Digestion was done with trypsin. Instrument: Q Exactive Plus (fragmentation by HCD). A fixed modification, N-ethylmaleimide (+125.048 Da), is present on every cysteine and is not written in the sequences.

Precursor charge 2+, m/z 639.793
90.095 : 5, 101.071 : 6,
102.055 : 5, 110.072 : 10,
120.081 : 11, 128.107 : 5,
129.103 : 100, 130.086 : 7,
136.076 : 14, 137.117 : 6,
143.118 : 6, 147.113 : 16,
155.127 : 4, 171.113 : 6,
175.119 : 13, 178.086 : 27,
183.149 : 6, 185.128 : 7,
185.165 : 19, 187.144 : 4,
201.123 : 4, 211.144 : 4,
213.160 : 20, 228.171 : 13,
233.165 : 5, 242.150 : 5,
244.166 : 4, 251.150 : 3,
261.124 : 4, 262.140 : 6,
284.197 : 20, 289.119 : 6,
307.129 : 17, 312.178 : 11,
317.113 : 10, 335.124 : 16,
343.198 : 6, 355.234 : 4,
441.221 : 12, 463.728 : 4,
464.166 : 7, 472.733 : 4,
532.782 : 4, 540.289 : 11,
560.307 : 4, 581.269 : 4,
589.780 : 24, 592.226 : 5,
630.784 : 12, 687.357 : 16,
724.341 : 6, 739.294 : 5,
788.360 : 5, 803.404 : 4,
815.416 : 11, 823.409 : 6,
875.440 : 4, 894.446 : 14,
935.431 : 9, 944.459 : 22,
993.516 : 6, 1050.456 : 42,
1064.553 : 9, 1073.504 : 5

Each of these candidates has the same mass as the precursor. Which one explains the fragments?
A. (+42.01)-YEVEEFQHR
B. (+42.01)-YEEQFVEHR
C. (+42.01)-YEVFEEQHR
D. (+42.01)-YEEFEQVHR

(+42.01)-YEEQFVEHR, candidate B. A count of matched b and y ions gives 6 for A, 13 for B, 7 for C and 8 for D.

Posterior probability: 0.85
Explained peaks:
175.12: y1
312.18: y2
441.22: y3
540.29: y4
687.36: y5
815.42: y6
944.46: y7
472.73: y7++
1073.50: y8
335.12: b2
464.17: b3
592.23: b4
739.29: b5
463.73: y7-H2O++
317.11: b2-H2O
178.09: a1
307.13: a2
630.78: p-H2O++
101.07: immonium Q
102.06: immonium E
110.07: immonium H
120.08: immonium F
136.08: immonium Y